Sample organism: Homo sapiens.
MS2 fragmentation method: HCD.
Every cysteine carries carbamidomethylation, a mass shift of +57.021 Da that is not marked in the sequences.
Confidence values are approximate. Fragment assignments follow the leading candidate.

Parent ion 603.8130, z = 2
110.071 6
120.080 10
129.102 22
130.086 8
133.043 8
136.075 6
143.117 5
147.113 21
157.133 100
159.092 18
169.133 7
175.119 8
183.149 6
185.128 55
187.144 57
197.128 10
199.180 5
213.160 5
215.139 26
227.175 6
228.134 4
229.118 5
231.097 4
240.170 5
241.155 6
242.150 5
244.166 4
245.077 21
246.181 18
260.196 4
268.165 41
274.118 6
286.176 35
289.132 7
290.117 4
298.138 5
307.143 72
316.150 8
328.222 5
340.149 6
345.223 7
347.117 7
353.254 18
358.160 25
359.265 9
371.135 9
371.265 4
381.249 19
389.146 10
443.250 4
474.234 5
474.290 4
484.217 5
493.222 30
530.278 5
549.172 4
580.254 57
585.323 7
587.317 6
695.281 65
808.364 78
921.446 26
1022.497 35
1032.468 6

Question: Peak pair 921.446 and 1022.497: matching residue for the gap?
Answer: The interval measures 101.051 and matches threonine (T), residue mass 101.048.

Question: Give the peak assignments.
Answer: 157.133 a2 | 808.364 y6 | 307.143 y2 | 695.281 y5 | 580.254 y4 | 187.144 int(LT-28) | 185.128 b2 | 268.165 b3-18 | 286.176 b3 | 1022.497 y8 | 493.222 y3 | 215.139 int(LT) | 921.446 y7 | 129.102 y1-18 | 147.113 y1 | 381.249 b4-18 | 159.092 imm. W | 197.128 int(LT-18) | 389.146 int(DSW) | 371.135 int(DSW-18) | 130.086 y1-17 | 316.150 int(IDS) | 133.043 imm. C(cam) | 289.132 y2-18 | 347.117 int(WC) | 227.175 int(LI) | 274.118 int(SW) | 199.180 int(LI-28) | 328.222 int(LTL) | 229.118 int(ID) | 298.138 int(IDS-18) | 549.172 int(DSWC) | 443.250 int(TLID) | 290.117 y2-17

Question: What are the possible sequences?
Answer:
1. ALTLIDSWCK (99%)

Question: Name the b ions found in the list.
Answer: b2 and b3.

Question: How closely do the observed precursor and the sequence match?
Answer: A theoretical m/z of 603.8130 puts the error at 0.0 ppm.

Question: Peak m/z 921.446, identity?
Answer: Identity of m/z 921.446: y7 - the last 7 residues (LIDSWCK), charge 1+.